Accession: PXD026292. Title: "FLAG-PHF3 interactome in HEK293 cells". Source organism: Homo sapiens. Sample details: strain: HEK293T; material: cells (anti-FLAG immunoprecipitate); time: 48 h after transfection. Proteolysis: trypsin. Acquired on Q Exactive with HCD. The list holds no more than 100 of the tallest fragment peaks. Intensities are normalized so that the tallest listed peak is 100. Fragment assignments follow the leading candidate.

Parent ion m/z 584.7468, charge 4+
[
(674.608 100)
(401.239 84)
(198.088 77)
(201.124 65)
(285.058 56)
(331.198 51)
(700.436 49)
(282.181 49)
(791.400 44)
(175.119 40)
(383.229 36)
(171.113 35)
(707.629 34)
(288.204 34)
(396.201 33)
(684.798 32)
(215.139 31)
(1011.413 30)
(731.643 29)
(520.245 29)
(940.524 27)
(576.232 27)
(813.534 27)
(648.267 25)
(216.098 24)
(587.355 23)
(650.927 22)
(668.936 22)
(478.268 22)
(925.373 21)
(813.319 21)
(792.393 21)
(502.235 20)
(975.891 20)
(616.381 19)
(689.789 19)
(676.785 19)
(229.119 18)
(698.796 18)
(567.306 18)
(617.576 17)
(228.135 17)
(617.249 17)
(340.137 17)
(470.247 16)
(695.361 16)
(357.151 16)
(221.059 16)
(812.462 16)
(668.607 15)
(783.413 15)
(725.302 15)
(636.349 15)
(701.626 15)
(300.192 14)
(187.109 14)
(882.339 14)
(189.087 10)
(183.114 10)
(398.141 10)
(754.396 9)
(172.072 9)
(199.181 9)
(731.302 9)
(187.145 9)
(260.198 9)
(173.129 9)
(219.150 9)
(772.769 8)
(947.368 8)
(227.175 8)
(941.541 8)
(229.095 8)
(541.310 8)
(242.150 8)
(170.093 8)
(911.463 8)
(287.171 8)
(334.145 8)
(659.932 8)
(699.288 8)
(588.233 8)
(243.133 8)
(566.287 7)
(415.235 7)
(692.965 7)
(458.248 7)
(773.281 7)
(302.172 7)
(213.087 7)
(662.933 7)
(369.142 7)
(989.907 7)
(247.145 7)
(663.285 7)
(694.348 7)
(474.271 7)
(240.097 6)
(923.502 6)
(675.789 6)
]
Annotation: 331.198 -> y3 +PSK | 478.268 -> y4 +F | 694.348 -> y6 +SE | 791.400 -> y7 +P | 396.201 -> y7++ | 813.319 -> y14++ | 588.233 -> y15+++ +H | 925.373 -> y16++ +S | 617.249 -> y16+++ | 975.891 -> y17++ +T | 650.927 -> y17+++ | 1011.413 -> y18++ +A | 674.608 -> y18+++ | 707.629 -> y19+++ +V | 731.302 -> y20+++ +A | 216.098 -> b3 +GSA | 648.267 -> b13++ | 698.796 -> b14++ +T | 198.088 -> b3-H2O | 689.789 -> b14-H2O++ | 242.150 -> int. AVA
Proposed sequence: GSAVATSHFEVGNTC(mmts)PSEFPSK with a calcium ion in place of two protons (+37.947 Da); the site is not settled, 90%
Taxon: Homo sapiens